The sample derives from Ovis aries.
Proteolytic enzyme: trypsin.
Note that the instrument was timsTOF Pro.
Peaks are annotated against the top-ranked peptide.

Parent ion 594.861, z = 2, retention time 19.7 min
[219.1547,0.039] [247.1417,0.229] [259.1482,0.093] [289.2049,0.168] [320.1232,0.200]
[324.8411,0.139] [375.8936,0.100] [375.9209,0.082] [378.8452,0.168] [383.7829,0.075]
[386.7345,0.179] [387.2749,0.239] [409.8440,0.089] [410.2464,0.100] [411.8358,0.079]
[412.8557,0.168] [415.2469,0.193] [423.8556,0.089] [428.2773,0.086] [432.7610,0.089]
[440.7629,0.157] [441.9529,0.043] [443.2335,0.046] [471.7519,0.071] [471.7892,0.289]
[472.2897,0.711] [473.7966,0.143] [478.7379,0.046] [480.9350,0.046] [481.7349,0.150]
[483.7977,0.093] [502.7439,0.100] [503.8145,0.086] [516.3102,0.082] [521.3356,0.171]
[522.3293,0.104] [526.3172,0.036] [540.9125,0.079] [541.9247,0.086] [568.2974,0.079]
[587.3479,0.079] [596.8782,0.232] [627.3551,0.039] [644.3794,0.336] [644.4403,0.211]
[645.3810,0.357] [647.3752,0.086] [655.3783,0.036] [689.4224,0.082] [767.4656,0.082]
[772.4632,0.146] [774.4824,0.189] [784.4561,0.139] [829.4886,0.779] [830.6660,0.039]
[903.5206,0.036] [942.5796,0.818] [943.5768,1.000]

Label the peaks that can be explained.
387.2749 is y_3, 516.3102 is y_4, 644.3794 is y_5, 772.4632 is y_6, 386.7345 is y_6 2+, 829.4886 is y_7, 415.2469 is y_7 2+, 942.5796 is y_8, 471.7892 is y_8 2+, 247.1417 is b_2, 627.3551 is y_5-NH3

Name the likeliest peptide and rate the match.
FVLGKQEVIR (99%)

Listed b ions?
b2.

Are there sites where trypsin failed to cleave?
Yes; the enzyme missed 1, after K5.

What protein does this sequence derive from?
Uncharacterized protein (FKBP1A, A0AC11E5M0), residues 49 to 58 (shared; other genes: 1).

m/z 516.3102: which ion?
What appears at m/z 516.3102 is y_4, namely the last 4 residues (EVIR), charge 1+.